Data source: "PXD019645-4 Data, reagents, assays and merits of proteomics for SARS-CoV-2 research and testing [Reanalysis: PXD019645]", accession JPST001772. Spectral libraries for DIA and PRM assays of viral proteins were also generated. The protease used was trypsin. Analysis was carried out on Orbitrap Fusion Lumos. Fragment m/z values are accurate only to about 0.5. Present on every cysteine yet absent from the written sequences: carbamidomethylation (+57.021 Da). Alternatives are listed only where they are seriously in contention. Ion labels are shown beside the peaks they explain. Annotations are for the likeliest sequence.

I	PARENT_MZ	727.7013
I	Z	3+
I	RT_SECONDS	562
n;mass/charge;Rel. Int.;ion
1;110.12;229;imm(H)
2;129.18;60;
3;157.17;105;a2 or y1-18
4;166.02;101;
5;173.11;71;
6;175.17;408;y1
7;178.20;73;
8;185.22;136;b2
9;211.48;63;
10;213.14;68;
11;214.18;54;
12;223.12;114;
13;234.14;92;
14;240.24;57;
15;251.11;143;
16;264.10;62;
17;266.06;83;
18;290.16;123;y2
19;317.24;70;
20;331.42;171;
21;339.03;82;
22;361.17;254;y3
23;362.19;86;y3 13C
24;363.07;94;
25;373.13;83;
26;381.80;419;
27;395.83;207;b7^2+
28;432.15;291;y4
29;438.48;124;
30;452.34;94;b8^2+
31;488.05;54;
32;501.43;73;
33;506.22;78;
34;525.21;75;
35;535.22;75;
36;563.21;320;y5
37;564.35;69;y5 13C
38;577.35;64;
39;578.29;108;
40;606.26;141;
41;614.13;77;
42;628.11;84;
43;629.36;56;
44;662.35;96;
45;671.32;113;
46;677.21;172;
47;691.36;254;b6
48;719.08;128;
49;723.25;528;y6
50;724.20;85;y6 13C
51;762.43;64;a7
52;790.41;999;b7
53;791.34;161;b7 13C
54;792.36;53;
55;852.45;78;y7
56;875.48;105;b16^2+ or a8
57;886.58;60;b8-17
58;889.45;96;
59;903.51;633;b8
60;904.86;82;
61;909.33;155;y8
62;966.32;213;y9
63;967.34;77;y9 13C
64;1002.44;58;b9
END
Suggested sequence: IAIQHQVLVVNGGECMAADR
Posterior probability: 99%
Explained intensity: 61%
Bond coverage: 14 of 19
Residues whose order the peaks leave open: I1-A2, I3-Q6, V10-N11